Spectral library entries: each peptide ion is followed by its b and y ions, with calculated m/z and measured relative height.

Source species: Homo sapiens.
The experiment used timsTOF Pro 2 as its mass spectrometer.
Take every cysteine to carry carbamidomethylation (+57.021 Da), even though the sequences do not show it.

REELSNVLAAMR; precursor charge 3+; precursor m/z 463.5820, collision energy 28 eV
(306.159 | 19) (y2); (308.158 | 34) (b5^2+); (377.197 | 29) (y3); (415.194 | 20) (b3)
(448.234 | 73) (y4); (528.278 | 34) (b4); (561.318 | 53) (y5); (615.310 | 39) (b5)
(660.386 | 28) (y6); (729.353 | 100) (b6); (774.429 | 17) (y7); (828.421 | 67) (b7)
(941.505 | 3) (b8)

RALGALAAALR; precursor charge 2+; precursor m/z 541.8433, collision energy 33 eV
(228.146 | 38) (b2); (288.203 | 43) (y2); (359.240 | 42) (y3); (430.277 | 57) (y4)
(469.288 | 5) (b5); (501.314 | 30) (y5); (582.372 | 56) (b6); (614.398 | 100) (y6)
(653.409 | 54) (b7); (685.436 | 12) (y7); (724.446 | 48) (b8); (742.457 | 51) (y8)
(795.484 | 86) (b9); (855.541 | 36) (y9); (908.568 | 53) (b10); (926.578 | 86) (y10)

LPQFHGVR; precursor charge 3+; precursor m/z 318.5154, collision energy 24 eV
(274.187 | 33) (y2); (308.172 | 66) (y5^2+); (331.209 | 100) (y3); (390.214 | 48) (b7^2+)
(468.268 | 56) (y4); (615.336 | 60) (y5); (743.395 | 43) (y6)

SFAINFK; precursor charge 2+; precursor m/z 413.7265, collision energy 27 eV
(235.108 | 18) (b2); (294.181 | 43) (y2); (408.224 | 11) (y3); (521.308 | 27) (y4)
(533.272 | 23) (b5); (592.345 | 100) (y5); (680.340 | 17) (b6); (739.414 | 23) (y6)

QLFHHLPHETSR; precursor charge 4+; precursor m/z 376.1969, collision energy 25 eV
(262.151 | 45) (y2); (315.154 | 38) (y5^2+); (363.199 | 58) (y3); (363.680 | 45) (y6^2+)
(492.241 | 100) (y4); (557.281 | 37) (y9^2+); (629.300 | 32) (y5); (664.331 | 4) (b11^2+)
(726.353 | 92) (y6); (839.437 | 43) (y7); (976.496 | 36) (y8); (1327.654 | 4) (b11)

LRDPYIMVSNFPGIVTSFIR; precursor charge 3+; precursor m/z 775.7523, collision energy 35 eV
(494.768 | 42) (b8^2+); (495.293 | 100) (y9^2+); (522.303 | 47) (y4); (568.827 | 68) (y10^2+)
(595.305 | 56) (b10^2+); (623.351 | 69) (y5); (645.336 | 43) (b5); (668.840 | 71) (b11^2+)
(669.364 | 60) (y12^2+); (722.420 | 47) (y6); (758.420 | 43) (b6); (835.504 | 33) (y7)
(889.460 | 32) (b7); (892.525 | 32) (y8); (988.528 | 44) (b8); (989.578 | 27) (y9)
(1075.560 | 18) (b9); (1136.646 | 11) (y10); (1189.603 | 27) (b10); (1336.672 | 36) (b11)
(1337.721 | 29) (y12)